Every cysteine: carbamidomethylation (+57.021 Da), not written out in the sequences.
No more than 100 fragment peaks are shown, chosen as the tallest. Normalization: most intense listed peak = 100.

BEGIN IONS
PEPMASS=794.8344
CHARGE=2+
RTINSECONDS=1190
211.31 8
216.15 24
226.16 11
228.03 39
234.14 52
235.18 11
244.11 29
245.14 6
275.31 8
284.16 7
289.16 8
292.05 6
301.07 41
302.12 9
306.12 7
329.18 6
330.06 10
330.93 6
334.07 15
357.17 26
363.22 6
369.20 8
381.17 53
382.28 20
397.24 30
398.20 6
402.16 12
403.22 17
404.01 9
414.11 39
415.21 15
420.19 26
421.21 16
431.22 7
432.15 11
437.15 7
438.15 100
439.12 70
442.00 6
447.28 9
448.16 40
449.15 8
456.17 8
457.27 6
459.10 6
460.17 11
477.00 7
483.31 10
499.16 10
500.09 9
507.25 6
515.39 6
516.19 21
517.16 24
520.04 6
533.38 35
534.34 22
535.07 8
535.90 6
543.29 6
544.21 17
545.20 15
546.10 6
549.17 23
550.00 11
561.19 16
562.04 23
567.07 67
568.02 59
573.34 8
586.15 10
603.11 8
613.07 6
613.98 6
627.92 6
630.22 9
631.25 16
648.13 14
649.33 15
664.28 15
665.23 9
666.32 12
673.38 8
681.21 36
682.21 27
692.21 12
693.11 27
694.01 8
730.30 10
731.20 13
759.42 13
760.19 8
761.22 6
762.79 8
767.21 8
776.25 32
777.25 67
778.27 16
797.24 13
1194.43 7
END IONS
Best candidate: SDKTDSSTAM[Oxidation]QDMR, probability 98%
Chemical formula: C59H101N19O28S2
Monoisotopic mass: 1587.6505 Da
Precursor mass error: +2.4 ppm
Backbone bonds with an ion: 4 of 13
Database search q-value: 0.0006
Species: Bacillus subtilis
Fragment annotation:
m/z 414.11: b4-H2O
m/z 549.17: y4
m/z 550.00: y4+i
m/z 432.15: b4
m/z 767.21: y6
m/z 289.16: y2-NH3
m/z 306.12: y2

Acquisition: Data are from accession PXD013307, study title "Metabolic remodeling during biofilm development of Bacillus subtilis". Sample organism: Bacillus subtilis subsp. subtilis NCIB 3610 = ATCC 6051 = DSM 10. Sample conditions: strain: NCIB 3610; material: pellicle biofilm cells; time: 32 h. Digestion protease: trypsin. Fragmented using HCD. Fragment m/z values are accurate only to about 0.5.